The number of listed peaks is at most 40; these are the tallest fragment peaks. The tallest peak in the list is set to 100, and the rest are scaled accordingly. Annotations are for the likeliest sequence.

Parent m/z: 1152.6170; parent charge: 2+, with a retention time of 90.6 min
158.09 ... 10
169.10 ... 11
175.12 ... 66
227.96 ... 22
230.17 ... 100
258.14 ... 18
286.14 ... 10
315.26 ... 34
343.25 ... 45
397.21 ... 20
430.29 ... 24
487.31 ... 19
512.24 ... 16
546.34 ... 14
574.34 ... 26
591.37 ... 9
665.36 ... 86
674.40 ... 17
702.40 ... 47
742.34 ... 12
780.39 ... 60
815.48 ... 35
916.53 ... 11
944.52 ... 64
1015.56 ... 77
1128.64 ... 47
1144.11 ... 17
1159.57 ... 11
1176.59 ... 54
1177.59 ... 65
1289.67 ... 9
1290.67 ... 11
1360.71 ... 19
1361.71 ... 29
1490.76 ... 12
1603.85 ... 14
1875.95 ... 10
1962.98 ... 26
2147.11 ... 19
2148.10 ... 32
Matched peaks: y1-NH3+ 158.09 | int PA 169.10 | y1+ 175.12 | intact tag 230.17 | a1+ 315.26 | b1+ 343.25 | int PALD 397.21 | b2+ 430.29 | b3+ 487.31 | int PALDD 512.24 | a4+ 546.34 | b4+ 574.34 | y5+ 665.36 | a5+ 674.40 | b5+ 702.40 | y6+ 780.39 | b6+ 815.48 | a7+ 916.53 | b7+ 944.52 | b8+ 1015.56 | b9+ 1128.64 | y10-NH3+ 1159.57 | y10+ 1176.59 | y10+ 13C 1177.59 | y11+ 1289.67 | y11+ 13C 1290.67 | y12+ 1360.71 | y12+ 13C 1361.71
Peptide: [+229.1629]-LSGSQLEAIPALDDFTIER
Certainty: 0.99
Formula: C99[13C]4H167N24[15N]O34
Monoisotopic mass: 2303.2212 Da
Precursor error: -0.8 ppm
Share of listed intensity explained: 84%
Bond coverage: 12 of 18
Precursor neutral mass: 2303.219 Da
Peptide ends: one end was not made by the enzyme

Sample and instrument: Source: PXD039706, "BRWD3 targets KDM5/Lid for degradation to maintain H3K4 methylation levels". The sample was sourced from Drosophila melanogaster. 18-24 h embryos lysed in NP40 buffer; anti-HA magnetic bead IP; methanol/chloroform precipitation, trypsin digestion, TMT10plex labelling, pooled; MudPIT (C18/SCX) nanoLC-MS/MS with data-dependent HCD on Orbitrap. The sample: material: embryos; time: 18-24 h after egg laying; extract: anti-HA immunoprecipitation; mixed conditions: BRWD3-HA IP and Oregon-R control IP, 3 replicates each. The protein sample was treated with trypsin for digestion. The instrument was Orbitrap Fusion, and the fragmentation method was HCD.